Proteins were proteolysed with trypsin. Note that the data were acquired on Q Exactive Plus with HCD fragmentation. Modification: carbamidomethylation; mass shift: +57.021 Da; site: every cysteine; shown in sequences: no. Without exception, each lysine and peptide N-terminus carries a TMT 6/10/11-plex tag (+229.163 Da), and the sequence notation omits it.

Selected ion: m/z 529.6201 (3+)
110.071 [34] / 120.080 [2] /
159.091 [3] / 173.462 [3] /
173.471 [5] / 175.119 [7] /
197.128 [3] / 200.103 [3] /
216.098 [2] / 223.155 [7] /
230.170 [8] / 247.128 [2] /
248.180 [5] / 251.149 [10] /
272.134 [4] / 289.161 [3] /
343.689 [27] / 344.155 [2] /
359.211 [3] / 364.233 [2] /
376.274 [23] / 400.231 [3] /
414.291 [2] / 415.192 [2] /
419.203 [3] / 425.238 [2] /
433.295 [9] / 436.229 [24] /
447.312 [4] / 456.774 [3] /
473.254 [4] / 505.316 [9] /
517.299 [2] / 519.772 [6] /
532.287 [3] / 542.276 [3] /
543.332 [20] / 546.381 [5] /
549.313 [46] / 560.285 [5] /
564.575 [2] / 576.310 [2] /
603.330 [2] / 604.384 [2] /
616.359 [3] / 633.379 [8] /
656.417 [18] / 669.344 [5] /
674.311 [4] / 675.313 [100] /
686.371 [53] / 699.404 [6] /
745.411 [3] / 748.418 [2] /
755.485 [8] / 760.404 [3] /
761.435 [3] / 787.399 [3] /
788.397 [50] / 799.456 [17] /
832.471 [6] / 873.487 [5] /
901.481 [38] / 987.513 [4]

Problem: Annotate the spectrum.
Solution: 675.313 [b4]; 686.371 [y5]; 788.397 [b5]; 549.313 [y4]; 901.481 [b6]; 110.071 [imm H]; 343.689 [y5²⁺]; 436.229 [y3]; 799.456 [y6]; 251.149 [int(LH)]; 230.170 [cleaved tag]; 175.119 [y1]; 223.155 [int(LH-CO)]; 519.772 [b7²⁺]; 560.285 [b3]; 873.487 [a6]; 669.344 [y5-NH3]; 473.254 [b2]; 272.134 [y2-NH3]; 760.404 [a5]; 532.287 [a3]; 359.211 [b1]; 289.161 [y2]; 400.231 [y6²⁺]; 542.276 [b3-H2O]; 419.203 [y3-NH3]; 456.774 [y7²⁺]; 364.233 [int(ILH)]; 576.310 [b8²⁺]; 120.080 [imm F]

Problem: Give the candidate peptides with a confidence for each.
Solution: ENSDILHLFNR
Certainty: confident
Close rivals: none in contention

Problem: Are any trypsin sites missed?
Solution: No missed cleavages.

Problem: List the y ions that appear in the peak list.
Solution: y1, y2, y3, y4, y5, y6 and y7.

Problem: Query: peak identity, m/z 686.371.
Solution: The signal at m/z 686.371 is annotated y5: the last 5 residues (HLFNR), charge 1+.

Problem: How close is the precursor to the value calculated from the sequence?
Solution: Against the calculated m/z of 529.6211, the error is -1.9 ppm.